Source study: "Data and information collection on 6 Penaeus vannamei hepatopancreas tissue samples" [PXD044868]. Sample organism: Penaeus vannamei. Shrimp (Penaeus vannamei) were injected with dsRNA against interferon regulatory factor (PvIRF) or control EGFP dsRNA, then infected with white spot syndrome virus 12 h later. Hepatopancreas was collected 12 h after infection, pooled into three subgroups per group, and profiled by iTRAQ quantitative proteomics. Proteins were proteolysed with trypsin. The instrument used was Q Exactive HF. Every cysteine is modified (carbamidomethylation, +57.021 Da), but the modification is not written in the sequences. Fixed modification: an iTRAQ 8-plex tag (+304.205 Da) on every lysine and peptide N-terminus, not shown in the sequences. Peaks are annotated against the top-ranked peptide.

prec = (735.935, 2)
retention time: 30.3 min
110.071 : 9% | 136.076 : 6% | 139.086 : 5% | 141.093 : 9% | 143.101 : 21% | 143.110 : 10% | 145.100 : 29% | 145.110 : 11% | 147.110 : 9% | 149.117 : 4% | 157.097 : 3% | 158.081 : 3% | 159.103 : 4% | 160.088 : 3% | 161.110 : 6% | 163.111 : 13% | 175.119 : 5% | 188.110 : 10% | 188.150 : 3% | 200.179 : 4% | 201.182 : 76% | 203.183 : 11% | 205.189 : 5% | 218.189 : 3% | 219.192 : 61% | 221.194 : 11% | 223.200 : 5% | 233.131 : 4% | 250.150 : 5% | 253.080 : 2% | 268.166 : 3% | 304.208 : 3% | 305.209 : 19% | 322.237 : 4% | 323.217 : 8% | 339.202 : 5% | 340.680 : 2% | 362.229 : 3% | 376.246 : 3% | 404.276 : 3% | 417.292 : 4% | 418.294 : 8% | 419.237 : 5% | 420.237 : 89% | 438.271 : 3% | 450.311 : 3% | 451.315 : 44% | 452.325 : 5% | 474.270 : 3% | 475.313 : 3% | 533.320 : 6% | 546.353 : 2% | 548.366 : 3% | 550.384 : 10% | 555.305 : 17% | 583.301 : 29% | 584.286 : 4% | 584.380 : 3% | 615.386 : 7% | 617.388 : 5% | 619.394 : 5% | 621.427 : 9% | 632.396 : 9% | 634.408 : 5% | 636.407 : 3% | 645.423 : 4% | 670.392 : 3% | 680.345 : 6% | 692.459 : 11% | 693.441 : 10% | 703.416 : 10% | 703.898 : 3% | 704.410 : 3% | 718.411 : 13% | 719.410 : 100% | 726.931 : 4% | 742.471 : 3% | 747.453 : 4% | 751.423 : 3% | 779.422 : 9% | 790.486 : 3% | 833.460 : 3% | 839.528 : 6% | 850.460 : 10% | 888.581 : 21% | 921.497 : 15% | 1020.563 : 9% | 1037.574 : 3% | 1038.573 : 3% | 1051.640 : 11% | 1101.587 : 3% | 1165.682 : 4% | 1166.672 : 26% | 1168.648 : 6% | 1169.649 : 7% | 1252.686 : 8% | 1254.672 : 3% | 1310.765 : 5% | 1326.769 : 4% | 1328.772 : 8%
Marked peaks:
136.08: Y immonium
268.17: int(PVA)
339.20: int(PVAA)
420.24: b1
438.27: int(PVAAV)
451.32: y1
550.38: y2
555.31: a2
583.30: b2
621.43: y3
692.46: y4
726.93: precursor-H2O 2+
751.42: a4
779.42: b4
850.46: b5
888.58: y6
921.50: b6
1020.56: b7
1051.64: y7
Candidates:
  DYPVAAVK	0.90
Modifications: only the fixed ones
Molecular formula: C54[13C]14H111N15[15N]2O18
Calculated mass: 1469.8703 Da
Source protein: Death-associated protein-like (C7M84_010543, A0A3R7MW47)
Residues: 68-75
Taxon: Penaeus vannamei
Neutral mass: 1469.855 Da
Stretches of unproven order: P3-V4